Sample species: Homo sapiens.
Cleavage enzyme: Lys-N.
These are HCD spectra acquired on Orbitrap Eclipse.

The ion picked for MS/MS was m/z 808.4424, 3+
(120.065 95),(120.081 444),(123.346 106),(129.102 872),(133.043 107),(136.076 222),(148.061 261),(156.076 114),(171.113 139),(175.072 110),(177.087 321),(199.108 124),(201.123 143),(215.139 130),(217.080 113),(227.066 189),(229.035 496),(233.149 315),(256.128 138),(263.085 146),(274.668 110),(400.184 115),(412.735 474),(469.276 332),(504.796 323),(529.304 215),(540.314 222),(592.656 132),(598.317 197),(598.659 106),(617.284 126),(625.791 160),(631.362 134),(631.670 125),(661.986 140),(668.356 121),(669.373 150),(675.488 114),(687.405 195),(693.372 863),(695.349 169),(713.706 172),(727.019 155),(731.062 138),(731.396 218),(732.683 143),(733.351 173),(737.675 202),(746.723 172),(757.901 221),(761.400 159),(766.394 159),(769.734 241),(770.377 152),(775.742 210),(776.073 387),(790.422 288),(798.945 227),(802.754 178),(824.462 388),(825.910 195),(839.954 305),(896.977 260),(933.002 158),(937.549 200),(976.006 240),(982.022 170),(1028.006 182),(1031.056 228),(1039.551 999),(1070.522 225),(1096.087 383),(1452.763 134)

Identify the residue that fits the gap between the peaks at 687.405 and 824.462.
Delta = 137.057; match: histidine (H) (residue mass 137.059).

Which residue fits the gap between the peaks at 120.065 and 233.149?
Taking the difference yields 113.084, in agreement with leucine or isoleucine (L/I), residue mass 113.084.

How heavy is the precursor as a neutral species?
2422.305 Da, calculated as (m/z − 1.00728) × 3.

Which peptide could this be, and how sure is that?
KSGLTSLHLAAQEDKVNVADILT
Confidence: 99%
Competing matches: none

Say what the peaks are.
120.065 y1
199.108 b2-NH3
215.139 y2-H2O
233.149 y2
256.128 b3-NH3
400.184 AAQE internal
412.735 b8++
469.276 b9++
504.796 b10++
540.314 b11++
631.362 y6
687.405 b7
790.422 b15++
802.754 prec-NH3+++
824.462 b8
839.954 b16++
896.977 b17++
937.549 b9
982.022 b19++
1039.551 b20++
1096.087 b21++

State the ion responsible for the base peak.
The peak at m/z 1039.551 is the ion b20++, which here means the first 20 residues (KSGLTSLHLAAQEDKVNVAD), charge 2+.

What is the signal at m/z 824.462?
The peak at m/z 824.462 comes from b8, that is, the first 8 residues (KSGLTSLH), charge 1+.